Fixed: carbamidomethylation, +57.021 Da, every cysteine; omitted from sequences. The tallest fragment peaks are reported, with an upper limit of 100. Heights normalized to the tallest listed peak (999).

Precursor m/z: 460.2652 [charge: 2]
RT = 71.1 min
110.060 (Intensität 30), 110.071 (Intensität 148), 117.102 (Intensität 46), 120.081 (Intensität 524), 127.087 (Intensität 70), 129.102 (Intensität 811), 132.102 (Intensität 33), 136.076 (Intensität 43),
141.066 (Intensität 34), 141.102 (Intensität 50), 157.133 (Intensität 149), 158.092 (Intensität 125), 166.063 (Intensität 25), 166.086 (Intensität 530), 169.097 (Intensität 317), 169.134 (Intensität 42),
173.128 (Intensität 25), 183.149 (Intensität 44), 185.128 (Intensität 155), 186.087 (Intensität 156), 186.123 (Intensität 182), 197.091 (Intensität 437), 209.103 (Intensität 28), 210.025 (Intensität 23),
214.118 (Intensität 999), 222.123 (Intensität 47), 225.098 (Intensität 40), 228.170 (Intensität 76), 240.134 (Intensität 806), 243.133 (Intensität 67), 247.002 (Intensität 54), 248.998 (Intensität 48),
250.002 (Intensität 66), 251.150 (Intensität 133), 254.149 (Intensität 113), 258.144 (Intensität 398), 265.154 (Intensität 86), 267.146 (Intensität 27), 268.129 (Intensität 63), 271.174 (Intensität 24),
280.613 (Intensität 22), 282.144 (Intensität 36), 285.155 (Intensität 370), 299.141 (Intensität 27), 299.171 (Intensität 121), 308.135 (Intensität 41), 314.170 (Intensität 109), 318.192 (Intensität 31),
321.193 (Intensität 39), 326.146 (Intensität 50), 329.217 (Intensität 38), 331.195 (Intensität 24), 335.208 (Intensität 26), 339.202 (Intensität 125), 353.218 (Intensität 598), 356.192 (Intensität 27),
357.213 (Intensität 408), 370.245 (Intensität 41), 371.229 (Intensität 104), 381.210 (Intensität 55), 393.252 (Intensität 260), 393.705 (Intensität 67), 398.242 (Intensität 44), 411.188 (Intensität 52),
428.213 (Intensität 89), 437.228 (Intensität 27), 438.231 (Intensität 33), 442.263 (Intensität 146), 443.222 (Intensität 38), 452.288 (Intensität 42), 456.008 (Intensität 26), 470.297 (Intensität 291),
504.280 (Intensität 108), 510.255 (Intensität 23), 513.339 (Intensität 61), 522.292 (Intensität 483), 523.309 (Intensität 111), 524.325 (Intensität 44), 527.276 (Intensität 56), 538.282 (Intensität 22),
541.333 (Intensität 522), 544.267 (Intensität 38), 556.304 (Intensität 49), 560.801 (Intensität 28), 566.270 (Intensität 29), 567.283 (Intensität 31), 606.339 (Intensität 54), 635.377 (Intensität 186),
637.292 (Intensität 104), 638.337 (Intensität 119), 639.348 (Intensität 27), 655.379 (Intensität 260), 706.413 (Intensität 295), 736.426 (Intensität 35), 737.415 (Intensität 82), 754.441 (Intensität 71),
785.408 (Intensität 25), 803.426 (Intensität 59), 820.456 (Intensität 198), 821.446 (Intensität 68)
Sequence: VNAIEKVF
Match probability: 0.99
Competing matches: none close
Formula: C43H70N10O12 | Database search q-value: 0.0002 | Neutral mass: 918.516 Da | Order taken from the database: none
Assignments:
b2: 214.118
internal-IEK-H2O: 353.218
y1: 166.086
immonium F: 120.081
y4: 522.292
b2-NH3: 197.091
internal-EKV: 357.213
b3: 285.155
y6: 706.413
internal-IEKV: 470.297
b6: 655.379
y3: 393.252
y7: 820.456
y5: 635.377
a2: 186.123
internal-AIEK: 442.263
internal-EKV-H2O: 339.202
internal-NAI: 299.171
internal-AIE: 314.170
y4-H2O: 504.280
internal-IEK: 371.229
internal-NAIE: 428.213
y2: 265.154
b7-NH3: 737.415
b7: 754.441
b3-NH3: 268.129
y7-NH3: 803.426
b5: 527.276
b4-NH3: 381.210
b4: 398.242
a4: 370.245
b7-H2O: 736.426
y5 2+: 318.192
b3-H2O: 267.146
b5-NH3: 510.255

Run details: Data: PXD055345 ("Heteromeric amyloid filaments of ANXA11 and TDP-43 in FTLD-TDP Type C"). The sample derives from Homo sapiens. Peptides were produced with chymotrypsin as the protease. Instrument = Q Exactive Plus; fragmentation = HCD.